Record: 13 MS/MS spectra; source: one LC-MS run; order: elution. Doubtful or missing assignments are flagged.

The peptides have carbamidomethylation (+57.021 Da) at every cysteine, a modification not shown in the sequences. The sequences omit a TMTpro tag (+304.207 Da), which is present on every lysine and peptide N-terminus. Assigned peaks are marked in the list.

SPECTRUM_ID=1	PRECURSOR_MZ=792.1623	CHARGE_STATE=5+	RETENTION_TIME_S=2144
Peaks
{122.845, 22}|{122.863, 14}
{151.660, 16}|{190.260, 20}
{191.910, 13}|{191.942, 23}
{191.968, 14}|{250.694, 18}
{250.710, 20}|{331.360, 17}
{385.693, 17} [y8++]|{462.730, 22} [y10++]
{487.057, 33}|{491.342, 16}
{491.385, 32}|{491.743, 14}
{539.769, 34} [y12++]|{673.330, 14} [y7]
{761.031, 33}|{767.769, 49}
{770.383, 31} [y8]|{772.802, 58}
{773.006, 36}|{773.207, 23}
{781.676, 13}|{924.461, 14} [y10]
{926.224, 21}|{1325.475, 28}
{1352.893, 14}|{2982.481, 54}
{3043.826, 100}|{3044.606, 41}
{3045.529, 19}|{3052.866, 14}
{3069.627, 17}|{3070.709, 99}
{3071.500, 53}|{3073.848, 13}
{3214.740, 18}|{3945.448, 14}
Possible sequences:
1. RDSDM[+15.9949]ASHIQQPGGHGNPGPAPSPS[+79.9663]PGPGPGPGASER, 0.35
2. RDSDM[+15.9949]ASHIQQPGGHGNPGPAPS[+79.9663]PSPGPGPGPGASER, 0.20
3. RDSDM[+15.9949]AS[+79.9663]HIQQPGGHGNPGPAPSPSPGPGPGPGASER, 0.05
The peaks do not settle the modification site.
Measured neutral mass: 3955.775 Da

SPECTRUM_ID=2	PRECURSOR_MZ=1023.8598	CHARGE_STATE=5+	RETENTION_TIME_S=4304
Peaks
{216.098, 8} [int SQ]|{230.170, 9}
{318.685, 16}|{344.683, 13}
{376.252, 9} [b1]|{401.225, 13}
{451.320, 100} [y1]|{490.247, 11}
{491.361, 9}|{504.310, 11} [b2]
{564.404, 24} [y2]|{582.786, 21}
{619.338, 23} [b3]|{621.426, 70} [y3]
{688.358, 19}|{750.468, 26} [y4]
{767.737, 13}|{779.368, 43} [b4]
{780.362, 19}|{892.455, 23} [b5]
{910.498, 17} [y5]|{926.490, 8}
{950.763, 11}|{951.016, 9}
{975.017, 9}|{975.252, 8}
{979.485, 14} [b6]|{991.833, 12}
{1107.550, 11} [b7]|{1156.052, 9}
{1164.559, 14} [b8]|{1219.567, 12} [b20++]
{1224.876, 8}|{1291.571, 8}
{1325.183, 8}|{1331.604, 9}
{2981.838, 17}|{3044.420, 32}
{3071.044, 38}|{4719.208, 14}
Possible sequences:
1. AQDCISQGPSPTPTHGYAHQPPLM[+15.9949]HS[+79.9663]ESM[+15.9949]EEDCLCEGLK, 0.30
2. AQDCISQGPSPTPTHGYAHQPPLM[+15.9949]HSES[+79.9663]M[+15.9949]EEDCLCEGLK, 0.30
3. AQDCISQGPS[+79.9663]PTPTHGYAHQPPLM[+15.9949]HSESM[+15.9949]EEDCLCEGLK, 0.10
4. AQDCISQGPSPT[+79.9663]PTHGYAHQPPLM[+15.9949]HSESM[+15.9949]EEDCLCEGLK, 0.10
The peaks do not settle the modification site.
Measured neutral mass: 5114.263 Da

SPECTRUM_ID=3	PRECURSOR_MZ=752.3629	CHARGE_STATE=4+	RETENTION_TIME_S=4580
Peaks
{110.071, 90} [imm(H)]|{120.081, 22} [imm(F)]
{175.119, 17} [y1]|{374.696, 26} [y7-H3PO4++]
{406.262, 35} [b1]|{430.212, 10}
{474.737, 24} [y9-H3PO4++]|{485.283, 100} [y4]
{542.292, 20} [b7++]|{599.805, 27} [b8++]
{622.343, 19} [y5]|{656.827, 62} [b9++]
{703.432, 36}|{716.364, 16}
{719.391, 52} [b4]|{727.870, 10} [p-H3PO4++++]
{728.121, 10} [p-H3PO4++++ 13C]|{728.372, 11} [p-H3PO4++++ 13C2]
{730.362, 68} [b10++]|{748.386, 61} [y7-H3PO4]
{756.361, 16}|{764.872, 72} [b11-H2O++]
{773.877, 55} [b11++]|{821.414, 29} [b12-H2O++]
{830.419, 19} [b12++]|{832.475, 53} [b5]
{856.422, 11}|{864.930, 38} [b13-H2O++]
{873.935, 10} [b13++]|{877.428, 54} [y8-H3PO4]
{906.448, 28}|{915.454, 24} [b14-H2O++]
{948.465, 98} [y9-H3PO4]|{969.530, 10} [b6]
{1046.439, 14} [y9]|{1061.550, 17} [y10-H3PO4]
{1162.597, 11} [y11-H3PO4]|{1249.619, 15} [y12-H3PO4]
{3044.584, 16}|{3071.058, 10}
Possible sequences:
1. TPSELHNDNFSLSTIAEGS[+79.9663]HPNVR, 0.99
Explained intensity: 89%
Measured neutral mass: 3005.422 Da
Order not shown by the fragments: P2-E4, T14-I15, A16-S19, P21-V23

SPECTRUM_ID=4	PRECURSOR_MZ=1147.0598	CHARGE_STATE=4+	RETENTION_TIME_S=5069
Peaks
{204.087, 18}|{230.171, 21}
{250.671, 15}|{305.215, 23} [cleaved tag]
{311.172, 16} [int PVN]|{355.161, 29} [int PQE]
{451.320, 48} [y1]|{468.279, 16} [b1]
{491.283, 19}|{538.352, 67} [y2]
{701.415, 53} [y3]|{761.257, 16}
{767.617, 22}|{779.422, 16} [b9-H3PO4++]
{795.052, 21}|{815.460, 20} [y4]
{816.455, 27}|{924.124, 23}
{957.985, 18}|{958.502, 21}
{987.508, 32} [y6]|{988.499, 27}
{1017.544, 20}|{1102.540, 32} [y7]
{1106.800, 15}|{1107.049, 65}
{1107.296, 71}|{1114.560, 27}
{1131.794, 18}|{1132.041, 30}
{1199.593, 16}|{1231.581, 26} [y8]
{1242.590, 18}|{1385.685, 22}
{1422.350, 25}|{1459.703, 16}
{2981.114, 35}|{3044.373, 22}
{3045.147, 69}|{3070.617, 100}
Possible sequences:
1. YVS[+79.9663]SDGTEKEEVTM[+15.9949]QGMPQEPVNIEDGDNYSK, 0.30
2. YVS[+79.9663]SDGTEKEEVTMQGM[+15.9949]PQEPVNIEDGDNYSK, 0.30
3. YVSS[+79.9663]DGTEKEEVTM[+15.9949]QGMPQEPVNIEDGDNYSK, 0.20
The peaks do not settle the modification site.
Measured neutral mass: 4584.210 Da

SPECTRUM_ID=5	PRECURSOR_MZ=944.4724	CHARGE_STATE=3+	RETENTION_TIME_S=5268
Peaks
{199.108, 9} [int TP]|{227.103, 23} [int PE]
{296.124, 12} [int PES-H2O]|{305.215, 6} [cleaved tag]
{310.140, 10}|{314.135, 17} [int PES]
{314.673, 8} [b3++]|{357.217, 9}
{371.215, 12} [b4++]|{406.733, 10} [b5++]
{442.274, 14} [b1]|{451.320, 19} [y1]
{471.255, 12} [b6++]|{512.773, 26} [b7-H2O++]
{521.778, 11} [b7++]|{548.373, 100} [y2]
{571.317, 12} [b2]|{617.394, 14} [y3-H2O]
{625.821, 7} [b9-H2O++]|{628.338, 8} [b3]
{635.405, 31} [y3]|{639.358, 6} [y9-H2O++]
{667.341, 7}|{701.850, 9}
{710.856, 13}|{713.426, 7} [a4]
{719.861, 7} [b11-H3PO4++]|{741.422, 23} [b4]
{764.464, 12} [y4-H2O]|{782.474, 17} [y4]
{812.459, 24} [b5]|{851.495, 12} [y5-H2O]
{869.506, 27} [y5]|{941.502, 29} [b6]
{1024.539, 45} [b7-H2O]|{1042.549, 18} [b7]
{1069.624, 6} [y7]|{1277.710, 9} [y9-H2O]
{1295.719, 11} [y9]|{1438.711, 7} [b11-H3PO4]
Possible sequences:
1. HEGLAETPETS[+79.9663]PESLSFSPK, 0.85
2. HEGLAET[+79.9663]PETSPESLSFSPK, 0.10
3. HEGLAETPET[+79.9663]SPESLSFSPK, 0.05
The peaks do not settle the modification site.
Explained intensity: 93%
Measured neutral mass: 2830.395 Da
Order not shown by the fragments: P8-S11, P12-E13, S14-L15

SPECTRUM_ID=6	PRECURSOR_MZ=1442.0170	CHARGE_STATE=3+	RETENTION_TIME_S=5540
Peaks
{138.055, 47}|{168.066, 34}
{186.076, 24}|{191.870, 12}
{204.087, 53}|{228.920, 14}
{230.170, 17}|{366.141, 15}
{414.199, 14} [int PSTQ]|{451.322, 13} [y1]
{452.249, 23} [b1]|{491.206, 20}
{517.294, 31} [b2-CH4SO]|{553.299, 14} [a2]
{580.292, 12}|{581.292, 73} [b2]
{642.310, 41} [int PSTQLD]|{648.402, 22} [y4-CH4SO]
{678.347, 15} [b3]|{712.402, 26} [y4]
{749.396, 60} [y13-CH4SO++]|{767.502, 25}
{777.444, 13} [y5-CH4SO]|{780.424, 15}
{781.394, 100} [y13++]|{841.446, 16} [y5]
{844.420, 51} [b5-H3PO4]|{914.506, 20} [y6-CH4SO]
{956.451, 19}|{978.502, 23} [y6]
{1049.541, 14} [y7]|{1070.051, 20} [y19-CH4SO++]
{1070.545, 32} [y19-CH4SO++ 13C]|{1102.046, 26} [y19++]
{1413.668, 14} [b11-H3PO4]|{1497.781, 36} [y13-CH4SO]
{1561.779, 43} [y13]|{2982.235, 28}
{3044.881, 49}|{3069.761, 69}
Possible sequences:
1. M[+15.9949]EPPS[+79.9663]PTQEGGPSQNALPSTQLDPGGGLMAHEGGM[+15.9949]K, 0.85
Explained intensity: 62%
Measured neutral mass: 4323.029 Da
Order not shown by the fragments: P4-L17, P18-D23, P24-M29, G33-M35

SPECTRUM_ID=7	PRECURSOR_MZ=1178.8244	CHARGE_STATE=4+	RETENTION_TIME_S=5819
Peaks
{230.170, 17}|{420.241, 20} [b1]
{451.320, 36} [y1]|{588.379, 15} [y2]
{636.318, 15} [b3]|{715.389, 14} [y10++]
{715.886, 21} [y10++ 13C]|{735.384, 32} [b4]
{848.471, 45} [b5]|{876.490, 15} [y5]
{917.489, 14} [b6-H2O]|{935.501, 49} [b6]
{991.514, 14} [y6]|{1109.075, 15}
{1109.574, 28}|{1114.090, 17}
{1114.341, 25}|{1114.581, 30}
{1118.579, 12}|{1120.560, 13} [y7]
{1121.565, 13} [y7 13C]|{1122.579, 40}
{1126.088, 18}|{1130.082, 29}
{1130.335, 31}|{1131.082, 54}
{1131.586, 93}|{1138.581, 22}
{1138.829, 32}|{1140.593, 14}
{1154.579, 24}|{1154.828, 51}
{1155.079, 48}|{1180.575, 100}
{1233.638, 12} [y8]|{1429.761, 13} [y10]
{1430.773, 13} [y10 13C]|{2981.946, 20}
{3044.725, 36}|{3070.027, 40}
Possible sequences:
1. DSEVLSPM[+15.9949]ADES[+79.9663]LAVSHKDSLEAS[+79.9663]PVLEDNSSHK, 0.30
2. DSEVLSPM[+15.9949]ADESLAVS[+79.9663]HKDSLEAS[+79.9663]PVLEDNSSHK, 0.20
3. DSEVLSPM[+15.9949]ADESLAVSHKDS[+79.9663]LEAS[+79.9663]PVLEDNSSHK, 0.20
The peaks do not settle the modification site.
Measured neutral mass: 4711.268 Da

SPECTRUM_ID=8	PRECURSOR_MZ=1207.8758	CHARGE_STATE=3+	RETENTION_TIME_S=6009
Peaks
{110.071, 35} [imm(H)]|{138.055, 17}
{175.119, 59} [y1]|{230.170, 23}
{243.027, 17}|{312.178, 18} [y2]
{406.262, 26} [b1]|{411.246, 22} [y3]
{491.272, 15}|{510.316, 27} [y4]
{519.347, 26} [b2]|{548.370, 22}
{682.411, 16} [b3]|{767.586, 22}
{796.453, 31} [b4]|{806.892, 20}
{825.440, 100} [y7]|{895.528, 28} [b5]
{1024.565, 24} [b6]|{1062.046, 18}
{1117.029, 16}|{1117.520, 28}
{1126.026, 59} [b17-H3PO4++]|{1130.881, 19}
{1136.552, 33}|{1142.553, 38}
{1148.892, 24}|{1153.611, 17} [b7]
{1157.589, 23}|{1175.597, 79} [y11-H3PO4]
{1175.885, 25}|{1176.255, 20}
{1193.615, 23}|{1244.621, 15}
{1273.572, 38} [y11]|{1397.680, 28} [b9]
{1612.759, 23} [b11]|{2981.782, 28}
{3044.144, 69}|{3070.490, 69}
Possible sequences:
1. TLYNVEEEDNTPSTHFS[+79.9663]PPSS[+79.9663]PSMVVHR, 0.85
2. TLYNVEEEDNTPSTHFS[+79.9663]PPS[+79.9663]SPSMVVHR, 0.10
The peaks do not settle the modification site.
Explained intensity: 53%
Measured neutral mass: 3620.606 Da
Order not shown by the fragments: E8-D9, N10-T11, P12-S17, P18-S21, P22-M24

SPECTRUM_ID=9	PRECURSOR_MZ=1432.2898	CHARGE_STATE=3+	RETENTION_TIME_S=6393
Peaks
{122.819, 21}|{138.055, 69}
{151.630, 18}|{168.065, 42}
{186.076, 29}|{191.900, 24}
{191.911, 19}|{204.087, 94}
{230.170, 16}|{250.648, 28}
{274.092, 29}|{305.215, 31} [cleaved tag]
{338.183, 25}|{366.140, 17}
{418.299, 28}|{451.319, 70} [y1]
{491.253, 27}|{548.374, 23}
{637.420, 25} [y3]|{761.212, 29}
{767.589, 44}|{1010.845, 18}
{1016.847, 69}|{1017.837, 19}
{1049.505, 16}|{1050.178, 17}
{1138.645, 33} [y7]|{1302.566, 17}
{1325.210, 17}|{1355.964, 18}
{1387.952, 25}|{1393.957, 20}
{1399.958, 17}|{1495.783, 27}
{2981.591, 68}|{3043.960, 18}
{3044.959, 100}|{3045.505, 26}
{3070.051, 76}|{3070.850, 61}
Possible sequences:
1. GPS[+79.9663]SQEDESGGLEDS[+79.9663]PDRGACSTPEM[+15.9949]PQFESVK, 0.10
2. GPSS[+79.9663]QEDESGGLEDS[+79.9663]PDRGACSTPEM[+15.9949]PQFESVK, 0.10
3. GPS[+79.9663]S[+79.9663]QEDESGGLEDSPDRGACSTPEM[+15.9949]PQFESVK, 0.05
The peaks do not settle the modification site.
Measured neutral mass: 4293.848 Da

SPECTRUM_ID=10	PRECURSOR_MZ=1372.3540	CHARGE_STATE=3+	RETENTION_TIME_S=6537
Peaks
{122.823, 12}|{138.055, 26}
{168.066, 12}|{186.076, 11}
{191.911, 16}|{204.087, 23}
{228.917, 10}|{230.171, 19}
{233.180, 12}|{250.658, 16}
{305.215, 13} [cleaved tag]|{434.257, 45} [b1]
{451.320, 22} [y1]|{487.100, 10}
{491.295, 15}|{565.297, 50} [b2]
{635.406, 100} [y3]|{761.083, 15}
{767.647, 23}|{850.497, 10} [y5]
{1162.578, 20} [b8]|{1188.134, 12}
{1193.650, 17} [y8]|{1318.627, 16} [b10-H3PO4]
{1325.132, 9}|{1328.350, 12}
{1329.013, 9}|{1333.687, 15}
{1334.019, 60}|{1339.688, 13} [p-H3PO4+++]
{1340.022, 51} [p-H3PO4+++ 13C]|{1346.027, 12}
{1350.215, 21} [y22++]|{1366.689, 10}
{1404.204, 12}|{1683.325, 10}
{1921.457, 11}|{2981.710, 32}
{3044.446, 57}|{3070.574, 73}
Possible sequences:
1. EMPGSNIESS[+79.9663]PEVEERPAVLSALDQSQSQPSK, 0.80
2. EMPGSNIES[+79.9663]SPEVEERPAVLSALDQSQSQPSK, 0.10
The peaks do not settle the modification site.
Measured neutral mass: 4114.040 Da

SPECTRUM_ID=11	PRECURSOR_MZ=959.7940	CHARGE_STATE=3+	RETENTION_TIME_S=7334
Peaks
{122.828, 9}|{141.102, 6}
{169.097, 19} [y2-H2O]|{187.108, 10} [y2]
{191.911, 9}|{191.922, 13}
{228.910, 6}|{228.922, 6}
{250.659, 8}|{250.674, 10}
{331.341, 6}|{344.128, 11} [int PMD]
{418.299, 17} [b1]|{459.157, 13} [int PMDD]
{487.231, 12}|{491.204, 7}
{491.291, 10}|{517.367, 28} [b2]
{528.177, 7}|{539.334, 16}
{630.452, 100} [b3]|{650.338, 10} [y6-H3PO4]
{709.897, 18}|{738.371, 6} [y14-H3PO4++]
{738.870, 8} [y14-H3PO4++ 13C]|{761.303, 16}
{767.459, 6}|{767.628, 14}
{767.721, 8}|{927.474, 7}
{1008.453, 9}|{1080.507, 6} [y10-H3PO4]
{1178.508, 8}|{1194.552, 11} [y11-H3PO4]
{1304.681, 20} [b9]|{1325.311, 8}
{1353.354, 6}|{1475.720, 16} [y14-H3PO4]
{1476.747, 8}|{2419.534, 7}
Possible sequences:
1. LVLPMDDSEPALNSLDDTRHS[+79.9663]PA, 0.80
2. LVLPMDDSEPALNSLDDT[+79.9663]RHSPA, 0.05
The peaks do not settle the modification site.
Measured neutral mass: 2876.360 Da

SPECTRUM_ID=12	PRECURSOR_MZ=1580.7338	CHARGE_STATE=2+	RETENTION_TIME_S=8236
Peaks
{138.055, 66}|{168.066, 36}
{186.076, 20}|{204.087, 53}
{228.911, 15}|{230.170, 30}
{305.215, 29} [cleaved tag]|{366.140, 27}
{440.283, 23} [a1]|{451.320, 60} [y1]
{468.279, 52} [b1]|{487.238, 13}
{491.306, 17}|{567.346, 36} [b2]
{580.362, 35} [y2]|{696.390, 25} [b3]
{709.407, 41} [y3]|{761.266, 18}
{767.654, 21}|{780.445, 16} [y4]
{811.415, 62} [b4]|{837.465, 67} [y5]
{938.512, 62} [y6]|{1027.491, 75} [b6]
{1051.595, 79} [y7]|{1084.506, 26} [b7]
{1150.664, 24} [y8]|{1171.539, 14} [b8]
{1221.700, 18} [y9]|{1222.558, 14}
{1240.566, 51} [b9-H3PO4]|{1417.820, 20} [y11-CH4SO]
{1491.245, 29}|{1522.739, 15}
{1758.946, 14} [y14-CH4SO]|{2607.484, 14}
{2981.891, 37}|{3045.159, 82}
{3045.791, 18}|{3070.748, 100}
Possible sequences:
1. YVEDTDGSS[+79.9663]PEDLM[+15.9949]AVLTGAEEK, 0.98
Explained intensity: 57%
Measured neutral mass: 3159.453 Da
Order not shown by the fragments: T5-D6, S9-M14

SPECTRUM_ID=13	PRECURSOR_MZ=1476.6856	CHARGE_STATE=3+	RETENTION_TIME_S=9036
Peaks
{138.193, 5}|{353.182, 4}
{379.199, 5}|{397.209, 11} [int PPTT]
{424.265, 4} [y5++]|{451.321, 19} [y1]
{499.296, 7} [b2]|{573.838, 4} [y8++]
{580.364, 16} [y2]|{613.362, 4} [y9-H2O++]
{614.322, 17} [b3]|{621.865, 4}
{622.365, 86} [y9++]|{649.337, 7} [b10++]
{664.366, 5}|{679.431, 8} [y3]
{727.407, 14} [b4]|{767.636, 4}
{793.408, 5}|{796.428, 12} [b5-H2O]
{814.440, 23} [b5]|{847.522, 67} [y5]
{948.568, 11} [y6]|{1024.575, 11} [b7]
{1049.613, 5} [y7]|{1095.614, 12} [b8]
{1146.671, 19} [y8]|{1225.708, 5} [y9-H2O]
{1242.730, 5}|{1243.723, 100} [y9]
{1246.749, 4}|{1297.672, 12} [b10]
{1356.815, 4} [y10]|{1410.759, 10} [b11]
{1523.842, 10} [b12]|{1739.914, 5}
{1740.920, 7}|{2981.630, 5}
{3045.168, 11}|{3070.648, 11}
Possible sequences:
1. GHDLSPLASDILTNTS[+79.9663]GS[+79.9663]M[+15.9949]DEGDDYLPPTTPAVEK, 0.25
2. GHDLSPLASDILT[+79.9663]NTS[+79.9663]GSM[+15.9949]DEGDDYLPPTTPAVEK, 0.15
3. GHDLSPLASDILT[+79.9663]NTSGS[+79.9663]M[+15.9949]DEGDDYLPPTTPAVEK, 0.15
4. GHDLSPLASDILTNT[+79.9663]SGS[+79.9663]M[+15.9949]DEGDDYLPPTTPAVEK, 0.10
The peaks do not settle the modification site.
Measured neutral mass: 4427.035 Da

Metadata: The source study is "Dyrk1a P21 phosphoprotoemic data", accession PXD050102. Organism of origin: Mus musculus. Sample details: material: whole brain; time: postnatal day 21; extract: phosphopeptide immunoaffinity enrichment. Protein digestion was performed with trypsin. The instrument in this experiment was Orbitrap Fusion; ions were fragmented by HCD.